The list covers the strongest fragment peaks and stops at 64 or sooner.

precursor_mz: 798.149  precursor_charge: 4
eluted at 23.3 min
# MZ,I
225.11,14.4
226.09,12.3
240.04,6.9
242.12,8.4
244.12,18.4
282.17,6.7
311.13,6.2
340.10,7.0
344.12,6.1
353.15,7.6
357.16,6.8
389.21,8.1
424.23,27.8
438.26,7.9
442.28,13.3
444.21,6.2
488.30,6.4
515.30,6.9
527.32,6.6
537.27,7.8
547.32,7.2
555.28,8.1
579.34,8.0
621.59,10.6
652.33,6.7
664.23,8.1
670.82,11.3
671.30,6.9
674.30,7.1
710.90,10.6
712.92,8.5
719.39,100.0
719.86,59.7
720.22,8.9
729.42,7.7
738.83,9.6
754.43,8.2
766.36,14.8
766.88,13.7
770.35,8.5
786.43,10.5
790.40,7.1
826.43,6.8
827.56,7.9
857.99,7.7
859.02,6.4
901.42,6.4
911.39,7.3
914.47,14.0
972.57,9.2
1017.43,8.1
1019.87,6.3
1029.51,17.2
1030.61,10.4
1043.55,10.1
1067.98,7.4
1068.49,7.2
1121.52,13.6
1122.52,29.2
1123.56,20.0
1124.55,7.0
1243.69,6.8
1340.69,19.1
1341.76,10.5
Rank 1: HSYFEKPKVDDEPMDVDKGPGSTKELIK (90%)
Modified residues: none
Cleavages seen: 8 of 27
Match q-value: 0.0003
Protein match: Protein Red (IK, Q13123)
Position in protein: 381-408
Protein's organism: Homo sapiens
Measured neutral mass: 3188.567 Da
Residues whose order the peaks leave open: H1-S2, Y3-E5, K6-K8, V9-E12, P13-D17, G21-K28
Assignments: b2+ = 225.11; y2-H2O+ = 242.12; y8++ = 438.26; y10++ = 515.30; y11++ = 579.34; b5+ = 664.23; y20-H2O+++ or y20-NH3+++ = 719.39; b12++ = 738.83; y16++ = 857.99; y9+ = 972.57; b8+ = 1017.43; y10+ = 1029.51; y10+ iso1 = 1030.61

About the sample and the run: The sample under study is from Homo sapiens. Conditions of this sample: strain: HEK293A; material: cells; genotype: co-transfected NTD-RRP1B and CTD-PP1g split TurboID; treatment: biotin labeling; time: 4 h biotin labeling; extract: streptavidin affinity purification, on-bead digestion. enzyme=trypsin. Instrument: LTQ Orbitrap (fragmentation by HCD). Fragment m/z values are accurate only to about 0.5.